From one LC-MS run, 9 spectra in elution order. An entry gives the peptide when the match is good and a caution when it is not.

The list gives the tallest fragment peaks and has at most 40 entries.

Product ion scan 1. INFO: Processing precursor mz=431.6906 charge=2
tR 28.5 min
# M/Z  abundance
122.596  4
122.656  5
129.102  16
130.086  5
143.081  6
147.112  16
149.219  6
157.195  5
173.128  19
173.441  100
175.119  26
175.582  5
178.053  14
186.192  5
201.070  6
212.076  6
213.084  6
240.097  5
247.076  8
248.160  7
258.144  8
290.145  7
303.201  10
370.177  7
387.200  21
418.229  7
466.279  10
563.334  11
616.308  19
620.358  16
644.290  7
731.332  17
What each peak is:
175.119  y(1)
290.145  y(2)
387.200  y(3)
616.308  y(5)
731.332  y(6)
247.076  b(2)
370.177  y(3)-NH3
Leading candidate: MDTQPDR
Conf.: near certain, 98%
Mods: none
Elemental formula: C33H55N11O14S

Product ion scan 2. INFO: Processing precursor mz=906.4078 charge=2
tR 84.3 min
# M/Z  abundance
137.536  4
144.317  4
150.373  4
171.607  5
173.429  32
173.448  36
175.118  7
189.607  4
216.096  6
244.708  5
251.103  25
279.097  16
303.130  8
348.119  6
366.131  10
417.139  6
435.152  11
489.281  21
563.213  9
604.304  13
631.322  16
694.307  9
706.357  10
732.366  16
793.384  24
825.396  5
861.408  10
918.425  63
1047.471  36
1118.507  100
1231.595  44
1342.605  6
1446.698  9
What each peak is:
175.118  y(1)
489.281  y(4)
604.304  y(5)
732.366  y(6)
861.408  y(7)
918.425  y(8)
1047.471  y(9)
1118.507  y(10)
1231.595  y(11)
1446.698  y(13)
279.097  b(2)
366.131  b(3)
694.307  b(6)
348.119  b(3)-H2O
435.152  b(4)-H2O
563.213  b(5)-H2O
251.103  a(2)
216.096  SQ internal
303.130  SSQ internal
Leading candidate: DYSSQIAEGEQDSNLR
Conf.: near certain, 99%
Mods: none
Elemental formula: C73H114N22O32

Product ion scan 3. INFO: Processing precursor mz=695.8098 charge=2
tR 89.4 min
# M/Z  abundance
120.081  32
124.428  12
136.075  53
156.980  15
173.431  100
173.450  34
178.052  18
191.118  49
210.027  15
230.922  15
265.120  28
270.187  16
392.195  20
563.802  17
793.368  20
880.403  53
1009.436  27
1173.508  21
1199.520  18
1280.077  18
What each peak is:
392.195  y(3)
793.368  y(6)
880.403  y(7)
1009.436  y(8)
191.118  a(2)
120.081  imm(F)
136.075  imm(Y)
Leading candidate: AFYESSQWNMK
Conf.: very likely, 90%
Mods: none
Elemental formula: C63H87N15O19S

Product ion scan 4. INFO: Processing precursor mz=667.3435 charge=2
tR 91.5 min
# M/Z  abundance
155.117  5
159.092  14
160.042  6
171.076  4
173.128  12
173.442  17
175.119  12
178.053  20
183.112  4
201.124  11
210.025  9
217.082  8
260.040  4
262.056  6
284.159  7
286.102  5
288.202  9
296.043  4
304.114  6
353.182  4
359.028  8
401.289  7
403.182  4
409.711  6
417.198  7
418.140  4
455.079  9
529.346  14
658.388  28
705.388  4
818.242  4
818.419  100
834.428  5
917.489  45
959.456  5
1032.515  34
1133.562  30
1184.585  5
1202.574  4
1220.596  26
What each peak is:
175.119  y(1)
288.202  y(2)
401.289  y(3)
529.346  y(4)
658.388  y(5)
818.419  y(6)
409.711  y(6)++
917.489  y(7)
1032.515  y(8)
1133.562  y(9)
1220.596  y(10)
201.124  b(2)
417.198  b(4)
1202.574  y(10)-H2O
183.112  b(2)-H2O
284.159  b(3)-H2O
173.128  a(2)
217.082  TD internal
286.102  STD-H2O internal
304.114  STD internal
403.182  STDV internal
418.140  C[Carbamidomethyl]EQ internal
Leading candidate: LSTDVC[Carbamidomethyl]EQILR
Conf.: near certain, 99%
Mods: carbamidomethylation on C6
Elemental formula: C55H96N16O20S

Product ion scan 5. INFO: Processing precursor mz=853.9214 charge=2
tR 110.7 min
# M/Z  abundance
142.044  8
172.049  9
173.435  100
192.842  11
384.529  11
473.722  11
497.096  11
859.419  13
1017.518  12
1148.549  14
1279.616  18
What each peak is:
1017.518  y(8)
1148.549  y(9)
1279.616  y(10)
Leading candidate: ISQVMMQQSAEWLR
Conf.: toss-up, 60%

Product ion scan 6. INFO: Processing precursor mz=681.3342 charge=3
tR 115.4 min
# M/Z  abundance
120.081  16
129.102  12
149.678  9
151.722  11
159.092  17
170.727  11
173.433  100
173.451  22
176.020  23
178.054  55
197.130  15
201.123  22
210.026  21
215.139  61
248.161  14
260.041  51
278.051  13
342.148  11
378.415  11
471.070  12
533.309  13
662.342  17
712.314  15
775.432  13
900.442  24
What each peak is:
248.161  y(2)
533.309  y(4)
662.342  y(5)
775.432  y(6)
900.442  y(15)++
129.102  y(1)-H2O
215.139  a(2)
120.081  imm(F)
159.092  imm(W)
Leading candidate: ELPDQHFSPSELEWVTK
Conf.: very likely, 90%
Mods: none
Elemental formula: C93H136N22O30

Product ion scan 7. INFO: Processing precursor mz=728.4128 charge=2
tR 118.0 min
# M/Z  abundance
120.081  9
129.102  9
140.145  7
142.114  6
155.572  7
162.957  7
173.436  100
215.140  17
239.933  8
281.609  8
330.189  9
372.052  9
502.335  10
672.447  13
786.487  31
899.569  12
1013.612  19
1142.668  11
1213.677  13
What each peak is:
502.335  y(4)
672.447  y(6)
786.487  y(7)
899.569  y(8)
1013.612  y(9)
1142.668  y(10)
1213.677  y(11)
215.140  a(2)
Leading candidate: ELAENINAVTLLR
Conf.: near certain, 99%
Mods: none
Elemental formula: C63H110N18O21

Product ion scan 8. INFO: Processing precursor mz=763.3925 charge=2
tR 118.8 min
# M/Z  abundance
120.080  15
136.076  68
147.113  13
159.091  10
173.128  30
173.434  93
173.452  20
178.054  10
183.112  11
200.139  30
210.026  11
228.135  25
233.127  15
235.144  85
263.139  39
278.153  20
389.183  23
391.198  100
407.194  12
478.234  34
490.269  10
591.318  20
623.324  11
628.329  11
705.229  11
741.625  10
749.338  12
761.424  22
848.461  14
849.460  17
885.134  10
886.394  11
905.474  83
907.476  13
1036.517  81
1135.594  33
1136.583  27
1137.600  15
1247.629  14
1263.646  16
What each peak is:
147.113  y(1)
278.153  y(2)
407.194  y(3)
478.234  y(4)
591.318  y(5)
761.424  y(7)
848.461  y(8)
905.474  y(9)
1036.517  y(10)
1135.594  y(11)
1263.646  y(12)
263.139  b(2)
391.198  b(3)
490.269  b(4)
389.183  y(3)-H2O
623.324  y(12)-H2O++
235.144  a(2)
200.139  VQ-CO internal
228.135  VQ internal
136.076  imm(Y)
Leading candidate: YVQVMGSGLLAEMK
Conf.: near certain, 99%
Mods: none
Elemental formula: C67H112N16O20S2

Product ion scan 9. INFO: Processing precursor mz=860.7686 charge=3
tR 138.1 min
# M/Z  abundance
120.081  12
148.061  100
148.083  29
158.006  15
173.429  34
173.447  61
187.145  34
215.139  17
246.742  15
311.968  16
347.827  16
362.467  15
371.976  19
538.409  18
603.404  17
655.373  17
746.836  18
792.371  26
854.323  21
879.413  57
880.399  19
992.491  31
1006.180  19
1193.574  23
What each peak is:
792.371  y(7)
879.413  y(8)
992.491  y(9)
1193.574  y(11)
215.139  b(2)
187.145  a(2)
Leading candidate: TLSVSEALADTVSLSNLSTAQDTEK
Conf.: toss-up, 60%

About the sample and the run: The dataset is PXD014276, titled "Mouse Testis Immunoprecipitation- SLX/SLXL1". The biological material was derived from Mus musculus. Immunoprecipitation of SLX/SLXL1 from mouse testis lysate followed by mass spectrometry. Testes from wild type, Slx knockout, Slxl1 knockout and double knockout males were compared to identify interacting proteins. Sample conditions: material: testis lysate; treatment: SLX/SLXL1 antibody immunoprecipitation. The protease here was trypsin. How were the ions fragmented? By HCD.